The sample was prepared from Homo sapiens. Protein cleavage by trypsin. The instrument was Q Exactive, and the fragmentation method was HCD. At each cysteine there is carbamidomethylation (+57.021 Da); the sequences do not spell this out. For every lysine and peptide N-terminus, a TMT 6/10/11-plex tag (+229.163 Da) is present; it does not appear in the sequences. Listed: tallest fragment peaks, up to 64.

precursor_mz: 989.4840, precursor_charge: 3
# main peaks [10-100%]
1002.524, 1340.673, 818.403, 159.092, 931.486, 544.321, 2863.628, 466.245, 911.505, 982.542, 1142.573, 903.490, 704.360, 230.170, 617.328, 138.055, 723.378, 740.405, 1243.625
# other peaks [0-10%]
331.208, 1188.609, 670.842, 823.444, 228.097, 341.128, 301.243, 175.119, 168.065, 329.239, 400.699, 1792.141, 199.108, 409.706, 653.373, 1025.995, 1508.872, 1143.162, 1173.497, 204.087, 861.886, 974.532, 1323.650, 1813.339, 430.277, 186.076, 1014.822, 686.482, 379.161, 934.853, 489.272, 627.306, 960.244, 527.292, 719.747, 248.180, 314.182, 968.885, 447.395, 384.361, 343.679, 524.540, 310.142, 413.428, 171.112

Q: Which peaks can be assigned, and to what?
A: 175.119 y1; 331.208 y3; 430.277 y4; 544.321 y5; 329.239 b1; 489.272 b2; 617.328 b3; 704.360 b4; 818.403 b5; 931.486 b6; 1002.524 b7; 1188.609 b8; 314.182 y3-NH3; 527.292 y5-NH3; 740.405 y7-NH3; 911.505 y9-CH4SO; 982.542 y10-CH4SO; 1142.573 y11-CH4SO; 1243.625 y12-CH4SO; 1340.673 y13-CH4SO; 301.243 a1; 903.490 a6; 974.532 a7; 171.112 int(PT-CO); 199.108 int(PT); 159.092 Imm-W; 230.170 intact tag

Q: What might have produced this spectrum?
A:
  VCQSNLAWSGTEPTCAAM(ox)NVNVGVR	0.90

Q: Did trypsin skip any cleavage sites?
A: No, none.

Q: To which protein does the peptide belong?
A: Sushi repeat-containing protein SRPX (SRPX, P78539), residues 303 to 327.

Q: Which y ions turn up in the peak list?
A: y1, y3, y4 and y5.

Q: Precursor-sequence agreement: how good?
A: The calculated m/z is 989.4755, so the error is +8.6 ppm.